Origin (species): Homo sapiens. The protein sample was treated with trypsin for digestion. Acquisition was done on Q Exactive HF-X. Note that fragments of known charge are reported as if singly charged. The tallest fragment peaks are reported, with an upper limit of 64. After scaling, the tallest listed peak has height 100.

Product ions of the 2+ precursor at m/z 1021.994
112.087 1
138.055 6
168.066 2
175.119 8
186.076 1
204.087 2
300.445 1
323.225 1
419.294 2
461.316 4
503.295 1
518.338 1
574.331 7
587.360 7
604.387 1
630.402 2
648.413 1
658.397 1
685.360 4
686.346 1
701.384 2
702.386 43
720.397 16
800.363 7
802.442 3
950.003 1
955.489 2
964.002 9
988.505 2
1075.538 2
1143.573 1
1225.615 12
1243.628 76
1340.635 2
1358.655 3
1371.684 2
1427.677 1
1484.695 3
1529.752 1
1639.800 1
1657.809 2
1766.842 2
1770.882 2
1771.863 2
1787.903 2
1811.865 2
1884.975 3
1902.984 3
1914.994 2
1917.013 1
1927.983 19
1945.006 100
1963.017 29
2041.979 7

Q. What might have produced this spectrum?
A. [+304.2071]-RGS[+79.9663]DPASGEVEASQLR
Assignment confidence: confident

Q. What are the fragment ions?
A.
imm R-17	112.087
y(1)	175.119
b(1)	461.316
y(4)	503.295
b(2)	518.338
y(5)	574.331
b(3)-98	587.360
y(6)-18	685.360
y(6)-17	686.346
b(4)-98	702.386
b(4)	800.363
y(7)	802.442
y(9)	988.505
y(10)	1075.538
b(9)-98	1143.573
y(12)-18	1225.615
y(12)	1243.628
y(13)	1358.655
b(11)-98	1371.684
y(14)-98	1427.677
y(15)-98	1484.695
b(13)-98	1529.752
b(14)-98	1657.809
b(15)-98	1770.882

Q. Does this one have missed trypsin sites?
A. Yes; the enzyme missed 1, after R1.

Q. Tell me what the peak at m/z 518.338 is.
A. The ion b(2) accounts for m/z 518.338: the first 2 residues (RG), charge 1+.

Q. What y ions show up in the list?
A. y1, y4, y5, y7, y9, y10, y12 and y13.

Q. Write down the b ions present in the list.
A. b1, b2 and b4.